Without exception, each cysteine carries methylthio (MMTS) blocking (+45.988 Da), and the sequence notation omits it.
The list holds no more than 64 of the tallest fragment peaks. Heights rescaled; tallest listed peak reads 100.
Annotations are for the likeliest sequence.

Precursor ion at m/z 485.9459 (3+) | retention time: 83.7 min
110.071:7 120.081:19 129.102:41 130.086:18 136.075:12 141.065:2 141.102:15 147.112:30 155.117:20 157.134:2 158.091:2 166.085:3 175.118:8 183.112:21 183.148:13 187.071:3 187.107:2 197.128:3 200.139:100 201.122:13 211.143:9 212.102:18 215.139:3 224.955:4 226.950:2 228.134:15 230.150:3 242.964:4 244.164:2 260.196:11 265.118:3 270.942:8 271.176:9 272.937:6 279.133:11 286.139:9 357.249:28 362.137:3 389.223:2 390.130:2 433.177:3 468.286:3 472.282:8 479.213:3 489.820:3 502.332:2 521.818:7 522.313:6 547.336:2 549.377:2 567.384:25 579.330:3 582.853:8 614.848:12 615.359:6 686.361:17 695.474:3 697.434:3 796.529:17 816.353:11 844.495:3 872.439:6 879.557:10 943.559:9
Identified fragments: 129.102 [y1-H2O], 130.086 [y1-NH3], 147.112 [y1], 183.148 [PL-CO internal], 187.071 [AD internal], 200.139 [a2], 211.143 [PL internal], 228.134 [b2], 230.150 [TK internal], 260.196 [y2], 271.176 [a3], 286.139 [ADV internal], 357.249 [y3], 362.137 [DVM[Oxidation] internal], 433.177 [ADVM[Oxidation] internal], 472.282 [y8^2], 489.820 [y9-CH4SO^2], 521.818 [y9^2], 547.336 [y10-CH4SO^2], 567.384 [y5], 579.330 [y10^2], 582.853 [y11-CH4SO^2], 614.848 [y11^2], 695.474 [y6], 796.529 [y7], 879.557 [y8-CH4SO], 943.559 [y8]
Match: NIADVM[Oxidation]TKPLPIK, near certain
Chemical formula: C65H114N16O19S
Share of listed intensity explained: 61%
Backbone bonds with an ion: 10 of 12
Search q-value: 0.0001
Neutral mass: 1454.816 Da
Order taken from the database: N1-I2, P9-L10

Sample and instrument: Organism(s): Saccharomyces cerevisiae. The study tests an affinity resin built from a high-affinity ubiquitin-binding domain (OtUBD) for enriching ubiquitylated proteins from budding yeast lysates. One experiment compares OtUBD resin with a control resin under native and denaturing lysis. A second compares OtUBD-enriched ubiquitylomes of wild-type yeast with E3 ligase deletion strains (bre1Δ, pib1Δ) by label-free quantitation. Conditions of this sample: material: whole cell lysate, affinity pulldown eluate; medium: YPD; time: mid-exponential phase. Digestion enzyme: trypsin. The data come from Q Exactive.